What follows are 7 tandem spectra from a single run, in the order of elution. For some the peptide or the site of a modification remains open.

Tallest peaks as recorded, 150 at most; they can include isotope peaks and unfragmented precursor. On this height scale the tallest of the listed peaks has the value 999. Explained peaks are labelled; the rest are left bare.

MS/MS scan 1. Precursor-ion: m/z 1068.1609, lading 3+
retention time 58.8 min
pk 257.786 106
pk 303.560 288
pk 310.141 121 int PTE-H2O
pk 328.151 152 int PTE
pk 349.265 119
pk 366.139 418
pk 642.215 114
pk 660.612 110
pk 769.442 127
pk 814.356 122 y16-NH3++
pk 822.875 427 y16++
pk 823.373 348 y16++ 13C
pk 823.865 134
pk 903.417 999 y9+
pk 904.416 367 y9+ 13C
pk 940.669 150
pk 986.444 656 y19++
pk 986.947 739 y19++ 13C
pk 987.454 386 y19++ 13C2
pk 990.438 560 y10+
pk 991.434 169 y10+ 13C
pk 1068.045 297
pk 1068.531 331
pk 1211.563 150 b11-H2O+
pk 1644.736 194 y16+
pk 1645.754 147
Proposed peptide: VEC(pam)SPIEEASLPTEPQDNSLSPGASEASER isolated at M+2 (60%)

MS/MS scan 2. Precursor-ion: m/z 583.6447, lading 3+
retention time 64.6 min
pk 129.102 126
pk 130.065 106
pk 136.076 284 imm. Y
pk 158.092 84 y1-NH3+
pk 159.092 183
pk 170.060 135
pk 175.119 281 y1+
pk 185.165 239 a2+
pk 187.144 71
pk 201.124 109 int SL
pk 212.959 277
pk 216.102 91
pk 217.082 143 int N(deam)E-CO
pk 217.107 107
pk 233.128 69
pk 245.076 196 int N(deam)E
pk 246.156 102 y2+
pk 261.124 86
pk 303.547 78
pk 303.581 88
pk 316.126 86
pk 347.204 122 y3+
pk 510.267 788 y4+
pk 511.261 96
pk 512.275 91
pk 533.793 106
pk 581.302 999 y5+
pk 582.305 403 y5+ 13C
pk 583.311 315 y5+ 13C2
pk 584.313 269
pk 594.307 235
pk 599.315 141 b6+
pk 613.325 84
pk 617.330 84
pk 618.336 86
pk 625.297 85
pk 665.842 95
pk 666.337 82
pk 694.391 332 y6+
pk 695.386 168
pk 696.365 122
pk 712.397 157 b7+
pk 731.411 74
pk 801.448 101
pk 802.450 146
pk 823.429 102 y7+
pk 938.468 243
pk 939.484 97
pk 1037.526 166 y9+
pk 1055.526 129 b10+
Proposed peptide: VIGNQSLVN(deam)ELAYTAR (99%)

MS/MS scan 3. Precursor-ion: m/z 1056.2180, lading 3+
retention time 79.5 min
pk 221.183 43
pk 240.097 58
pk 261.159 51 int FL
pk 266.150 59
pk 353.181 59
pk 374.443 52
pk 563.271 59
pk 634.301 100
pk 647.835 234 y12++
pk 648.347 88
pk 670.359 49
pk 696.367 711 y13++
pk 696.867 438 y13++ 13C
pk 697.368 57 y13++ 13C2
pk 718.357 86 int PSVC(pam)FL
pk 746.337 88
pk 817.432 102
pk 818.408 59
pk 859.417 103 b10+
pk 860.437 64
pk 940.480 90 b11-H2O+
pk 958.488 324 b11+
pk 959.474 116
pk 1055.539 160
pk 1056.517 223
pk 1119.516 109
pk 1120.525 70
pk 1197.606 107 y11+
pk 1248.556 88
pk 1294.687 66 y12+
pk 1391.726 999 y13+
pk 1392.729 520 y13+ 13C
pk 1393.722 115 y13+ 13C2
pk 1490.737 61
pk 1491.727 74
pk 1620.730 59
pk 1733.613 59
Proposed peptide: VLSGSGSEAAVPSVC(pam)FLVPPPNQEALEAVAR isolated at M+1 (60%)

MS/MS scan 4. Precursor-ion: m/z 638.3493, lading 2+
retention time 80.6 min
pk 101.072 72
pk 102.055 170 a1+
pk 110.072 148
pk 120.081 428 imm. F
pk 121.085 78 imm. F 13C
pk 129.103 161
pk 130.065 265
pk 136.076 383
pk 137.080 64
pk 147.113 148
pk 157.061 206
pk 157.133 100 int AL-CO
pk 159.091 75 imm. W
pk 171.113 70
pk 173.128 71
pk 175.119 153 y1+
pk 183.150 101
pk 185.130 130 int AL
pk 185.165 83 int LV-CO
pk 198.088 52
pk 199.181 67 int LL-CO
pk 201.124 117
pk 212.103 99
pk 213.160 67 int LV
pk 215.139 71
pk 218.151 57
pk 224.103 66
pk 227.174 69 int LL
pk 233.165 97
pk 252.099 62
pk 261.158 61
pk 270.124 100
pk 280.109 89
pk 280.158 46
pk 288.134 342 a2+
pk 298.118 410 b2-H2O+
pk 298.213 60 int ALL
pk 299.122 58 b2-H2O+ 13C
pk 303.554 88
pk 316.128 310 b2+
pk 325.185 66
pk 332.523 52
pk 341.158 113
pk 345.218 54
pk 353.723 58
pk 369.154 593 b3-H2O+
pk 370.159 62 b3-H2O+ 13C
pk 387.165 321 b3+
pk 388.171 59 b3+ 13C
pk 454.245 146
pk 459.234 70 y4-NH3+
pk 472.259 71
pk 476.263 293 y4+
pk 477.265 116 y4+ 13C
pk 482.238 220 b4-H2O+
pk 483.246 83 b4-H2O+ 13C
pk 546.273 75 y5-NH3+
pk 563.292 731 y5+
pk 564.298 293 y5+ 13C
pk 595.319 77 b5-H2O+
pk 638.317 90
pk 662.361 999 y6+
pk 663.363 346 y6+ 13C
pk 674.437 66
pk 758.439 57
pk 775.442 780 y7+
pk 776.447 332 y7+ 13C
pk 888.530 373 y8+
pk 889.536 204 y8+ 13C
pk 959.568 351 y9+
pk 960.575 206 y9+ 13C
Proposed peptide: EWALLVSPFGR isolated at M+1 (99%)

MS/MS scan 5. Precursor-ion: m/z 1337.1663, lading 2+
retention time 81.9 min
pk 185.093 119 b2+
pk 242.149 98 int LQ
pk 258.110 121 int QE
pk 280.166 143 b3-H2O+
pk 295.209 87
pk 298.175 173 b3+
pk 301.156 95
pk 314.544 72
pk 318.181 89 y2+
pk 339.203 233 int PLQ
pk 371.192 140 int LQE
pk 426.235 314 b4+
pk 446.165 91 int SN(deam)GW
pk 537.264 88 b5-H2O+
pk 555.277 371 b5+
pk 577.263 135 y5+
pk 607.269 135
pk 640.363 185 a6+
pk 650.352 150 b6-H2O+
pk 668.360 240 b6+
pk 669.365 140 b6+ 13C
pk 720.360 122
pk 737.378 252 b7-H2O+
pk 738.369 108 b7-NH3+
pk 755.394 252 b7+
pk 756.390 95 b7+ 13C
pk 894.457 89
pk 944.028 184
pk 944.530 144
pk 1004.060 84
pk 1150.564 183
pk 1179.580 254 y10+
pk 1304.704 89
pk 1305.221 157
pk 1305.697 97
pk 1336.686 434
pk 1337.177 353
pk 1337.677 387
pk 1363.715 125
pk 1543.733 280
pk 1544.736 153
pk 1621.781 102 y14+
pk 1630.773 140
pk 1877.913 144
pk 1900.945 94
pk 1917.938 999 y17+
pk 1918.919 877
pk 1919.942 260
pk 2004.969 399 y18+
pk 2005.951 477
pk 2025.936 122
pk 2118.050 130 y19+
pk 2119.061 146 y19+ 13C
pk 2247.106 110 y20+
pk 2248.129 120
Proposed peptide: SPLQELSPAQEEALRLDFASN(deam)GWL isolated at M+1 (90%)

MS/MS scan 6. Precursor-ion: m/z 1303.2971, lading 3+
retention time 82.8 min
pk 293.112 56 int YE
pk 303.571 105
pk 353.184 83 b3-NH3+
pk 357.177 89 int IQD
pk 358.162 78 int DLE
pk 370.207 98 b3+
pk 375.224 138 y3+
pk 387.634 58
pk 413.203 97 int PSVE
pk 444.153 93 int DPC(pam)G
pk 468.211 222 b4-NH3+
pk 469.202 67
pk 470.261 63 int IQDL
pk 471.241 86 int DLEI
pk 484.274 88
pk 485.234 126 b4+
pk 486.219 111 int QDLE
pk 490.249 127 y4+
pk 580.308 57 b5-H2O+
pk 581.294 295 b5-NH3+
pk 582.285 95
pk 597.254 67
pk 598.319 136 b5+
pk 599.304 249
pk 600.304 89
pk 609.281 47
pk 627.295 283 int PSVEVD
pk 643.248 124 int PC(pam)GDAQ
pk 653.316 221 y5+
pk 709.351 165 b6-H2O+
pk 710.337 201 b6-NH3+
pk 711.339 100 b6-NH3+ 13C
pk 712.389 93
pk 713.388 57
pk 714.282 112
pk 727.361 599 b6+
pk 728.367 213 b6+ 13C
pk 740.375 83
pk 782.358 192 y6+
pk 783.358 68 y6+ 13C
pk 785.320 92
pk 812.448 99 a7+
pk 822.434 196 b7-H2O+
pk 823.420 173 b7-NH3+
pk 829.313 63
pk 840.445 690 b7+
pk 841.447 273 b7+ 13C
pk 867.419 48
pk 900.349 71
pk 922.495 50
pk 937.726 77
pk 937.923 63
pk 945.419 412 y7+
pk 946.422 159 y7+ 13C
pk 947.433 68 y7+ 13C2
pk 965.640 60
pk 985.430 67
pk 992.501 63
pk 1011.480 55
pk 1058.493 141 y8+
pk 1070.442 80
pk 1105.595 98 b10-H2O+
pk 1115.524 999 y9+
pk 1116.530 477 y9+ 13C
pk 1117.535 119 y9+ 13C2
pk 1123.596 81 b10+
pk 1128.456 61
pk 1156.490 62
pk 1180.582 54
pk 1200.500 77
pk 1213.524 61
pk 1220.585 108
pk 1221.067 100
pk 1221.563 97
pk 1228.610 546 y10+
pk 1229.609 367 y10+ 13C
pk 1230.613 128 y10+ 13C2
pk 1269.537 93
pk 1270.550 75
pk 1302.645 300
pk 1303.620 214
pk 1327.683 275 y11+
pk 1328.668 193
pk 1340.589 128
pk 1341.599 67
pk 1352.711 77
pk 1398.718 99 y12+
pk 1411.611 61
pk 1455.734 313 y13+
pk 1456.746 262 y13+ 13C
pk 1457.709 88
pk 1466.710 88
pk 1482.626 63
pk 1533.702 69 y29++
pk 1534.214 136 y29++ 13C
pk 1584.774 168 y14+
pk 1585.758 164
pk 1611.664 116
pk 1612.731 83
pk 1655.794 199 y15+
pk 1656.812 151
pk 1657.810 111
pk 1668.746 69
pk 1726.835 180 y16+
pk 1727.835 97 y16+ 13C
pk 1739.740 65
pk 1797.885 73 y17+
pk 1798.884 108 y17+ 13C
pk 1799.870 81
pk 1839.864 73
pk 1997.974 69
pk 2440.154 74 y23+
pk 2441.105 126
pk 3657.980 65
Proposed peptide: QIQDLEIPSVEVDPC(pam)GDAQAAAEGAVLGLYEYDDLK isolated at M+2 (95%)

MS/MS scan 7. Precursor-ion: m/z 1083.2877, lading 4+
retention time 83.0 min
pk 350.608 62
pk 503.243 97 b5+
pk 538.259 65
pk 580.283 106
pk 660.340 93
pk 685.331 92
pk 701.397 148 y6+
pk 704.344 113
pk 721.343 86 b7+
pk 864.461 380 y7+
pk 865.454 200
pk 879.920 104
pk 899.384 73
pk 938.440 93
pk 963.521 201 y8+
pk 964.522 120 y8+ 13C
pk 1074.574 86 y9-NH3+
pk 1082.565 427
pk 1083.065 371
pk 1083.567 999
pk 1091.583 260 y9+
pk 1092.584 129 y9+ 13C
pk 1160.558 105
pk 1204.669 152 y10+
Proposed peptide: TSSQVAFPIDFFEHNQQLSDVEFGGNDLLQVYNAQQIK isolated at M+3 (50%)

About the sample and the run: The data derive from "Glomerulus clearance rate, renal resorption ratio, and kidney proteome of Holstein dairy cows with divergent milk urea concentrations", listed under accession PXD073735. Organism of origin: Bos taurus. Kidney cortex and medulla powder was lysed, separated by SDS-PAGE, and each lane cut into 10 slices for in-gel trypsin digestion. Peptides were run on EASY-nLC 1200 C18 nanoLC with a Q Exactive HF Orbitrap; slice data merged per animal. Recorded for this sample: strain: German Holstein; material: kidney cortex and medulla; medium: total mixed ration, 15% crude protein. Proteolytic enzyme: trypsin. The instrument used was Q Exactive HF.